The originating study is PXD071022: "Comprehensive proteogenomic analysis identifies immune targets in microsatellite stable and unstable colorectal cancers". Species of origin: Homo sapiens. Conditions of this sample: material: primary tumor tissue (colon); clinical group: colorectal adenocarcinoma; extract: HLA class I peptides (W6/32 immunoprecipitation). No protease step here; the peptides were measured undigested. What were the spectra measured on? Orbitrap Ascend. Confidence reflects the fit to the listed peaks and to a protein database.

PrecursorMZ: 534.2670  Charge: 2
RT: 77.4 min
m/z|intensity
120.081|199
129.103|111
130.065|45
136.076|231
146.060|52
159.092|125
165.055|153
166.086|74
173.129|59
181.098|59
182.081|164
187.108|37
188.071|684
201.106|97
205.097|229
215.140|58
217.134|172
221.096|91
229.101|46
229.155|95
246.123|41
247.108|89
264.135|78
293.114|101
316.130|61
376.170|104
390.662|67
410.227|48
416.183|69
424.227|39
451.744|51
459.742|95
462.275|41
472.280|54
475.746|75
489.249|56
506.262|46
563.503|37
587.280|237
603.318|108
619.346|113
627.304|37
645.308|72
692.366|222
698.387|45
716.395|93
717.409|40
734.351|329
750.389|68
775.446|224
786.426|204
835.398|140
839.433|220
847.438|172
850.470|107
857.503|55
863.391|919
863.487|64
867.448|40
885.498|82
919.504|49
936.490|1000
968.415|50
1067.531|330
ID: MPFTEKIMA - near certain
Chemical formula: C48H78N10O13S2
Theoretical neutral mass: 1066.5191 Da
Matched intensity: 37%
Protein's organism: Homo sapiens
Observed mass: 1066.519 Da
Fragment ions: 936.49: y8+; 1067.53: precursor+; 734.35: b6+; 692.37: y6+; 839.43: y7+; 120.08: F immonium; 847.44: b7+; 603.32: int(PFTEK); 376.17: b3+; 201.11: a2+; 459.74: y8-H2O++; 716.40: int(PFTEKI); 221.10: y2+; 472.28: int(TEKI); 229.10: b2+; 506.26: int(FTEK); 462.28: y4+; 424.23: b7++